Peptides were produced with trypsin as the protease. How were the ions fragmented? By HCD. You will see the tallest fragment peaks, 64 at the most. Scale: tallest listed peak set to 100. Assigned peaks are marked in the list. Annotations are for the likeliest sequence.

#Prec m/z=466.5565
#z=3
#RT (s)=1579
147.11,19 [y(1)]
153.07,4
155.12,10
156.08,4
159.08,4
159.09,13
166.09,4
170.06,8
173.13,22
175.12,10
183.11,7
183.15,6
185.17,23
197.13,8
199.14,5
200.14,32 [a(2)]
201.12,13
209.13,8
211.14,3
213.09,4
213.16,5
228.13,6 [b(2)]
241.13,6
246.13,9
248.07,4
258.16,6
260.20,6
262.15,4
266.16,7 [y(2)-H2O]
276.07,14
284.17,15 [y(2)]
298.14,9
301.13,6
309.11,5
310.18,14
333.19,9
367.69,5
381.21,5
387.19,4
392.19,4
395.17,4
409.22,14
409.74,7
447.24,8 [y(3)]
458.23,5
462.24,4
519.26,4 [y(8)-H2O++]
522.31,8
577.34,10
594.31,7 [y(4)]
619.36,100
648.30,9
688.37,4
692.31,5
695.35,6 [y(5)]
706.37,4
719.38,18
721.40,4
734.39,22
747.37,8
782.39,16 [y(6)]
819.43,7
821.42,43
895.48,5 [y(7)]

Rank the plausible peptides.
NIDC(cam)LSTFYHK
Estimated confidence: 99%